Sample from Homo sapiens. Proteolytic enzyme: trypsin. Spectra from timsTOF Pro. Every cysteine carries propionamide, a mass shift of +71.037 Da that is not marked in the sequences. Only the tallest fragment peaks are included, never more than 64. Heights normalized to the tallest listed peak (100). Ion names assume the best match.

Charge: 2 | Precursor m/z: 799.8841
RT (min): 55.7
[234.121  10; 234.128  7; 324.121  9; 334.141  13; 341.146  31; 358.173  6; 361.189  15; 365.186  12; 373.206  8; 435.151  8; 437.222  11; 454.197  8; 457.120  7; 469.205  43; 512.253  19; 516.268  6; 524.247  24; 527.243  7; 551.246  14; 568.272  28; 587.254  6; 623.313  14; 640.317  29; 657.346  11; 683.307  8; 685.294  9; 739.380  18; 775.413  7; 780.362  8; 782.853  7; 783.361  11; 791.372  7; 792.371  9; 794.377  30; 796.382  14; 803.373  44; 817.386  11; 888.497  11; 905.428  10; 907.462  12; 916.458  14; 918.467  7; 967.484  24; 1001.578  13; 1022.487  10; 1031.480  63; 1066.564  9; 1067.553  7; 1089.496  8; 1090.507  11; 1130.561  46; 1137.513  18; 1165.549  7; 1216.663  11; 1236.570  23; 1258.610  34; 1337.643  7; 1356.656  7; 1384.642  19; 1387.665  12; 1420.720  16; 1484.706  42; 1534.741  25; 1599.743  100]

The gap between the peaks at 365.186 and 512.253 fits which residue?
For a gap of 147.067, the match is phenylalanine (F), with residue mass 147.068.

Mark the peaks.
y3 at 365.186 | y4 at 512.253 | y5 at 640.317 | y6 at 803.373 | y7 at 916.458 | y8 at 1031.480 | y9 at 1130.561 | y10 at 1258.610 | y11 at 1387.665 | y12 at 1484.706 | b3 at 341.146 | b4 at 469.205 | b5 at 568.272 | b6 at 683.307 | b7 at 796.382 | y6-CH4SO at 739.380 | y8-CH4SO at 967.484 | b3-NH3 at 324.121 | b5-NH3 at 551.246 | prec-NH3++ at 791.372

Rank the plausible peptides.
NPEQVDLYQFM(+15.99)AK [very strong, 99%]

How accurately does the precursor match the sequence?
That is an error of +5.6 ppm, since the calculated m/z is 799.8796.

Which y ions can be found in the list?
y3, y4, y5, y6, y7, y8, y9, y10, y11 and y12.